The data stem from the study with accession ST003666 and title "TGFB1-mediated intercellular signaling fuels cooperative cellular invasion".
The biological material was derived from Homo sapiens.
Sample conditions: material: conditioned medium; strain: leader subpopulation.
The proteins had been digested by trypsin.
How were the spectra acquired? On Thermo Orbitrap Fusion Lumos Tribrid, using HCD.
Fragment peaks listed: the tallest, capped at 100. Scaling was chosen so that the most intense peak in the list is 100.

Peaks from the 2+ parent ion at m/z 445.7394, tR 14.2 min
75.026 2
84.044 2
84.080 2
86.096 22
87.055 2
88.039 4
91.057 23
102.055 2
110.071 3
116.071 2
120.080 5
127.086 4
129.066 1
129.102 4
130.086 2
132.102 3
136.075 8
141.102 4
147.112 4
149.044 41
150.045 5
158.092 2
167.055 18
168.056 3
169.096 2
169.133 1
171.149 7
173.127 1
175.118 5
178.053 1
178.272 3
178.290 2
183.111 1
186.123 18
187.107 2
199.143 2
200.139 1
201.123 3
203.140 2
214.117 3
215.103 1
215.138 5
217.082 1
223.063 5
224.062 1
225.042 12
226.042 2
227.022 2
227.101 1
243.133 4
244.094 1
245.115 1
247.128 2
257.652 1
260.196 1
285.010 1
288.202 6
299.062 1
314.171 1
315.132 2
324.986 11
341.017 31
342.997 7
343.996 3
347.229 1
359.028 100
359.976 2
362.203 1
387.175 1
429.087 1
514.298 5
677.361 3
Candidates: unassigned